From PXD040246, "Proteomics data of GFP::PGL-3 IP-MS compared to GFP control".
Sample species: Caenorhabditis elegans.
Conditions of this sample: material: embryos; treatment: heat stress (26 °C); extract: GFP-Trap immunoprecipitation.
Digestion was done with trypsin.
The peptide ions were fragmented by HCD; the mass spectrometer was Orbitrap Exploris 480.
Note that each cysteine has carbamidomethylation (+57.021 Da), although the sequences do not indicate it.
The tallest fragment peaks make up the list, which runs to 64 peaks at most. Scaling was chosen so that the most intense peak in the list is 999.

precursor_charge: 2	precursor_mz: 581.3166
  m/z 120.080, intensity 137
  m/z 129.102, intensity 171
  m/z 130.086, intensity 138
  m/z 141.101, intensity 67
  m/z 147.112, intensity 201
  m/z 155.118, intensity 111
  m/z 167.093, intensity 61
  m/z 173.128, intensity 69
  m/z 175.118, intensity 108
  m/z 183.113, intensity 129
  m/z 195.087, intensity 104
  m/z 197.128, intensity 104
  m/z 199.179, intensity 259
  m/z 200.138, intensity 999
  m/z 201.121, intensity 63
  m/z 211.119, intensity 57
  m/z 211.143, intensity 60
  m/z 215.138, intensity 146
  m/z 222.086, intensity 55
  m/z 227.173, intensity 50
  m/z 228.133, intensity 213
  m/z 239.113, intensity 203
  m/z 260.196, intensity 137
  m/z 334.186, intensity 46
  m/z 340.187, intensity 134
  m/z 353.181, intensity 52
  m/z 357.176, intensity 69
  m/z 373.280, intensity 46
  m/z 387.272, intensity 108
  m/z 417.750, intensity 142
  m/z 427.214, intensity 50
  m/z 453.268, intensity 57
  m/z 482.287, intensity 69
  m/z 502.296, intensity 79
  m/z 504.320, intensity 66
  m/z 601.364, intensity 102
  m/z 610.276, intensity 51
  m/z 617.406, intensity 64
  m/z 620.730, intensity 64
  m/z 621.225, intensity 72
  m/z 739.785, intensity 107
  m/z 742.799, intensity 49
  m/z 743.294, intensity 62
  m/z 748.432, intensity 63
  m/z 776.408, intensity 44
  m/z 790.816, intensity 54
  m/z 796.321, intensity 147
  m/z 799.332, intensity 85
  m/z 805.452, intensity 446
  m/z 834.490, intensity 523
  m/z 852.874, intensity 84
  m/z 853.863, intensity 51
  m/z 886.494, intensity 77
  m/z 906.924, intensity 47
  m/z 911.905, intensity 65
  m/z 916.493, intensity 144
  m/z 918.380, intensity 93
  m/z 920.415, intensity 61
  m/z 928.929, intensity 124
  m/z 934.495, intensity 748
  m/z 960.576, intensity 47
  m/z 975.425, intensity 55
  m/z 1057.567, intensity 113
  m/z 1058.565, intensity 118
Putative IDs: {"NIEGFVDVLR": "high"}
Modified residues: none
Chemical formula: C52H84N14O16
Error: -0.3 ppm
Cleavages seen: 7 of 9
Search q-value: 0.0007
Species: Caenorhabditis elegans
Annotated peaks: 120.080 -> imm(F); 175.118 -> y1; 200.138 -> a2; 228.133 -> b2; 357.176 -> b3; 387.272 -> y3; 502.296 -> y4; 601.364 -> y5; 748.432 -> y6; 805.452 -> y7; 916.493 -> y8-H2O; 934.495 -> y8